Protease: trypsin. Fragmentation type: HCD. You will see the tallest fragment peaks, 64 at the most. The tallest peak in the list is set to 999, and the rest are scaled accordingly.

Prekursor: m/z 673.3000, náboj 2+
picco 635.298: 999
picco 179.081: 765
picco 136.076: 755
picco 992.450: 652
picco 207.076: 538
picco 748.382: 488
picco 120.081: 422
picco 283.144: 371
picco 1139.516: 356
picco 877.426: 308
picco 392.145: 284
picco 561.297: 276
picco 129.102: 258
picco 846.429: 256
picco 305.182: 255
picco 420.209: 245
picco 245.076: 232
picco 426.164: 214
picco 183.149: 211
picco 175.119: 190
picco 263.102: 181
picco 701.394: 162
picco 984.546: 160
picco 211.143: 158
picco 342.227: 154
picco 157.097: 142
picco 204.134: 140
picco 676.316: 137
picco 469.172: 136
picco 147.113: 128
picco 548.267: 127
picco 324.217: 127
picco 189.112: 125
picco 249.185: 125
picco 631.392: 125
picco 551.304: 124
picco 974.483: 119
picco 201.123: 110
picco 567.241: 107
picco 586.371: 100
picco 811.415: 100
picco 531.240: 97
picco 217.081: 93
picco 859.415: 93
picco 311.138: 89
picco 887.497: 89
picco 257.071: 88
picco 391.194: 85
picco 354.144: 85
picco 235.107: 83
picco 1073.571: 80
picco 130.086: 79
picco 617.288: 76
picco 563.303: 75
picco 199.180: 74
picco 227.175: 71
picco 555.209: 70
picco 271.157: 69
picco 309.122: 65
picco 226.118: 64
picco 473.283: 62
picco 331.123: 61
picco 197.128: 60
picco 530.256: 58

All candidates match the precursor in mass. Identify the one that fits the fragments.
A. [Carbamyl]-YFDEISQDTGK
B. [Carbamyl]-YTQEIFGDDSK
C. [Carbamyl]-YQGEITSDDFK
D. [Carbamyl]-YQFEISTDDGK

Answer: A ([Carbamyl]-YFDEISQDTGK). The counts of b and y ions that match are 13 for A, 4 for B, 3 for C and 4 for D.

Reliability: strong, 90%
Assigned peaks:
ion	m/z
y1 +K	147.113
y2 +G	204.134
y3 +T	305.182
y4 +D	420.209
y5 +Q	548.267
y6 +S	635.298
y7 +I	748.382
y8 +E	877.426
y9 +D	992.450
y10 +F	1139.516
b1 +[Carbamyl]-Y	207.076
b2 +F	354.144
b3 +D	469.172
y1-18	129.102
y1-17	130.086
y5-18	530.256
y5-17	531.240
y6-18	617.288
y8-18	859.415
a1	179.081
int. IS	201.123
int. DT	217.081
int. FD-28	235.107
int. DE	245.076
int. FD	263.102
int. SQD	331.123
int. FDE	392.145
immonium F	120.081
immonium Y	136.076